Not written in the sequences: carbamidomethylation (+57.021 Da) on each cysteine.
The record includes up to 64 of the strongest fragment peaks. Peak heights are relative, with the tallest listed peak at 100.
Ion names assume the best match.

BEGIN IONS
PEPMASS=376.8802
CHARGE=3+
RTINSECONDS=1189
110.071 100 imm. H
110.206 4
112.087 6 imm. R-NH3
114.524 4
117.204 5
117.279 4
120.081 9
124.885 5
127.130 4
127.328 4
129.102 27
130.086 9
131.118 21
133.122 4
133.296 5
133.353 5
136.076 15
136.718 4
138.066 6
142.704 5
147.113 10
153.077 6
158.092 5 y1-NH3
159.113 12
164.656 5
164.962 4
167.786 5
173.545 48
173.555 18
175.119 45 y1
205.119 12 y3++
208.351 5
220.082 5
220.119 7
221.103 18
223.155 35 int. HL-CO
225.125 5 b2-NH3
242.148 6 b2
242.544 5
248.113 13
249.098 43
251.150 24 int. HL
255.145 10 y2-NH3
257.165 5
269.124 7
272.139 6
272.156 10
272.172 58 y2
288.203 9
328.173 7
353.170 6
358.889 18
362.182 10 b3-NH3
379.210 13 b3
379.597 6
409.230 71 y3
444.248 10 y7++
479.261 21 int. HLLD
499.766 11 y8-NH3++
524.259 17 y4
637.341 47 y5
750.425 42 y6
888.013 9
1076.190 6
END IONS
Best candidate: LQHLLDHPR [99%]
Theoretical neutral mass: 1127.6200 Da | Precursor mass error: -1.1 ppm | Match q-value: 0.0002 | Precursor neutral mass: 1127.619 Da | Stretches of unproven order: L1-Q2

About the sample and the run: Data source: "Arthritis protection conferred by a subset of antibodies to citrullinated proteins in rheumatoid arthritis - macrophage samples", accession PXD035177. Sample organism: Mus musculus. Recorded for this sample: material: macrophage protein extract; treatment: LPS stimulation overnight; dose: 500 ng/ml LPS; extract: immunoprecipitation with biotinylated monoclonal antibody. The digest was prepared with trypsin. Acquired on Orbitrap Fusion Lumos with HCD.